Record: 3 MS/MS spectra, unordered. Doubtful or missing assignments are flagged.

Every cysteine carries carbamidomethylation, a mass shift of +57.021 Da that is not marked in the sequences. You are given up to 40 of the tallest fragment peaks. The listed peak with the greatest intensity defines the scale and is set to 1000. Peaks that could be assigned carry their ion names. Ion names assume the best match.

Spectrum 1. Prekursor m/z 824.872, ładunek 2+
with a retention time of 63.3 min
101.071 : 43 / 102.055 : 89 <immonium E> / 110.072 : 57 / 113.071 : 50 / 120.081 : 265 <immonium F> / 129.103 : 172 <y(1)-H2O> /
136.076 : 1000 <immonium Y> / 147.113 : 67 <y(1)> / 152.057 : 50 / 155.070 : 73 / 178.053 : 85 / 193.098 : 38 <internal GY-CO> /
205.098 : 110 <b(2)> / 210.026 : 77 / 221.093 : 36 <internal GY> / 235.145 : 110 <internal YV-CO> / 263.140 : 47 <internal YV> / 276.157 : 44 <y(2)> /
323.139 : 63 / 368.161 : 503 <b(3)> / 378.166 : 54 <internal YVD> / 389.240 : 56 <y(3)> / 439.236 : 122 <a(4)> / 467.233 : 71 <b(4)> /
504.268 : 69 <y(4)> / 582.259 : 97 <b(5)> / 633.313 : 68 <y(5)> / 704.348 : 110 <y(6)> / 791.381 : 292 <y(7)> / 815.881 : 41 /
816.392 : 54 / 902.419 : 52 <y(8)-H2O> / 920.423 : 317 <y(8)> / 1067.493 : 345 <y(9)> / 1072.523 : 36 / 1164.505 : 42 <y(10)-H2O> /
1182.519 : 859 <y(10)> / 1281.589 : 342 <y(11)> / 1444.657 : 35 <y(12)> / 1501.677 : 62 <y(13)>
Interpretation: FGYVDFESAEDLEK (99%)
Bonds covered: 13 of 13; From protein: Nucleolin (NCL, P19338); Organism: Homo sapiens; Observed mass: 1647.729 Da

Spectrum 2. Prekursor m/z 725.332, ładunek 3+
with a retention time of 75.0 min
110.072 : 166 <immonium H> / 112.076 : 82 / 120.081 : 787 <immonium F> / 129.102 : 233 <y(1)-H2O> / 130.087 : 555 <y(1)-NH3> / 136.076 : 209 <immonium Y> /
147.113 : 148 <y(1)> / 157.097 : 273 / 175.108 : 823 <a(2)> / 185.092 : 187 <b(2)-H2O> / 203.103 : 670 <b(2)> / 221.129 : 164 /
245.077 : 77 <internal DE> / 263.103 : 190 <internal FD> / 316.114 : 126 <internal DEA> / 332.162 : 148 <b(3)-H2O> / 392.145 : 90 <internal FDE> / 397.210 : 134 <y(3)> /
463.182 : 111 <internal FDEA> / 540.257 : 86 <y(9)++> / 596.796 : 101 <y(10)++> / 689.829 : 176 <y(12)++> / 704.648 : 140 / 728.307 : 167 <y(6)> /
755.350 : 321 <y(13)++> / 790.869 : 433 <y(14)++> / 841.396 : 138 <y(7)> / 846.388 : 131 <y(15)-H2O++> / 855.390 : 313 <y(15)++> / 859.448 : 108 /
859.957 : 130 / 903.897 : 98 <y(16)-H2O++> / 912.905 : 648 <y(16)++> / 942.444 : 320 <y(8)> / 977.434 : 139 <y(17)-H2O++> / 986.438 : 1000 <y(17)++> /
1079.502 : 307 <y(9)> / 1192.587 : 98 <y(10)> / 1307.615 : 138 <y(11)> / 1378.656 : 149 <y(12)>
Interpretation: TTFDEAMADLHTLSEDSYK (99%)
Bonds covered: 14 of 18; From protein: 14-3-3 protein sigma (SFN, P31947); Organism: Homo sapiens; Observed mass: 2172.974 Da

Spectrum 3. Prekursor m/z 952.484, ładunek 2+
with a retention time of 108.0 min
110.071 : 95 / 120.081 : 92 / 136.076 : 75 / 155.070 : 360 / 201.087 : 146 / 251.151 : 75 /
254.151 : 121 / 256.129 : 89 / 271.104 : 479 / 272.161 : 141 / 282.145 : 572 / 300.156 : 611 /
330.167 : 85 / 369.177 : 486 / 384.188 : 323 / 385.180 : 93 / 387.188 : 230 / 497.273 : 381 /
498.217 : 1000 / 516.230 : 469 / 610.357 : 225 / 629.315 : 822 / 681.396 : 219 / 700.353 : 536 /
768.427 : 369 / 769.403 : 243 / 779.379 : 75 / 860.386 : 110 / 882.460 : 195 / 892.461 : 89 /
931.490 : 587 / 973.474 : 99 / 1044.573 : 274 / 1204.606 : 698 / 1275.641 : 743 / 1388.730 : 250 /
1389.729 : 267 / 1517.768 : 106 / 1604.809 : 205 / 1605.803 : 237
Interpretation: unassigned
Observed mass: 1902.953 Da

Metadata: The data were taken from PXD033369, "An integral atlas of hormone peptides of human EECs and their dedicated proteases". The biological source of the sample is Homo sapiens. Human ileum-derived organoids with doxycycline-inducible NEUROG3 were differentiated into enteroendocrine cells to study prohormone processing. CRISPR-Cas9 knockouts of hormone-processing proteases (PCSK1, PCSK2, PCSK1/PCSK2, CPE, CPB1 and others) were compared with parental and wild-type sibling clones by peptidomics of intracellular lysates and stimulated secretomes, in technical triplicates. Digestion of the proteins employed trypsin. The data come from Orbitrap Exploris 480.